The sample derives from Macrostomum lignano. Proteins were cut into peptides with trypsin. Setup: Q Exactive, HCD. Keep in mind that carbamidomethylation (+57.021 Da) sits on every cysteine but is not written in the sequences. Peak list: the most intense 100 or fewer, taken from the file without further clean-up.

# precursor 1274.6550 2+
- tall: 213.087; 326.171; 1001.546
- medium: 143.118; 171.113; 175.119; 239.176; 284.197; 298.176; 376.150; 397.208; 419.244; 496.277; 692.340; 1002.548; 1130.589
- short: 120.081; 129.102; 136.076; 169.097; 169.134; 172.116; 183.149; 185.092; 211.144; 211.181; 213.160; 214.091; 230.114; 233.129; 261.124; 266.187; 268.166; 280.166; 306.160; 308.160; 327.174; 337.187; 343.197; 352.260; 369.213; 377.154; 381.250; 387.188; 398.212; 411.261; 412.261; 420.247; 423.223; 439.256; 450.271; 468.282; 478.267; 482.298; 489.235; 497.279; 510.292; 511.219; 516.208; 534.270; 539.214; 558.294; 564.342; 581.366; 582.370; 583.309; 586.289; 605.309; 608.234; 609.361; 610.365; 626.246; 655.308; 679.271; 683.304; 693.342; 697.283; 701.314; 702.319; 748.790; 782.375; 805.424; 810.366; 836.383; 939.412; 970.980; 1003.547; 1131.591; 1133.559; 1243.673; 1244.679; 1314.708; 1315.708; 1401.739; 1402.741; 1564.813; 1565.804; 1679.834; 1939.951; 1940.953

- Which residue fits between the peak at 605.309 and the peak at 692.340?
  The difference is 87.031, which corresponds to serine (S), residue mass 87.032.

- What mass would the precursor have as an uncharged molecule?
  That works out to 2547.295 Da: (m/z − 1.00728) × 2.

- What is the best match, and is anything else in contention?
  1. AVLPDLPYDYSALEPVISADIMR (almost certain, 99%)

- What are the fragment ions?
  136.076 [Imm-Y], 143.118 [a_2], 171.113 [b_2], 172.116 [b_2+i], 175.119 [y_1], 266.187 [b_3-H2O], 284.197 [b_3], 306.160 [y_2], 326.171 [internal LPD], 327.174 [internal LPD+i], 376.150 [internal PYD], 377.154 [internal PYD+i], 381.250 [b_4], 387.188 [internal ISAD], 419.244 [y_3], 420.247 [y_3+i], 423.223 [internal PDLP], 439.256 [internal LPDL], 468.282 [a_5], 478.267 [b_5-H2O], 489.235 [internal DLPY], 496.277 [b_5], 497.279 [b_5+i], 534.270 [y_4], 539.214 [internal PYDY], 581.366 [a_6], 582.370 [a_6+i], 583.309 [internal PVISAD], 586.289 [internal PDLPY], 605.309 [y_5], 609.361 [b_6], 610.365 [b_6+i], 626.246 [internal PYDYS], 692.340 [y_6], 693.342 [y_6+i], 697.283 [internal PYDYSA], 701.314 [internal PDLPYD], 702.319 [internal PDLPYD+i], 805.424 [y_7], 1001.546 [y_9], 1002.548 [y_9+i], 1003.547 [y_9+2i], 1130.589 [y_10], 1131.591 [y_10+i], 1243.673 [y_11], 1244.679 [y_11+i], 1314.708 [y_12], 1315.708 [y_12+i], 1401.739 [y_13], 1402.741 [y_13+i], 1564.813 [y_14], 1565.804 [y_14+i], 1679.834 [y_15], 1939.951 [y_17], 1940.953 [y_17+i]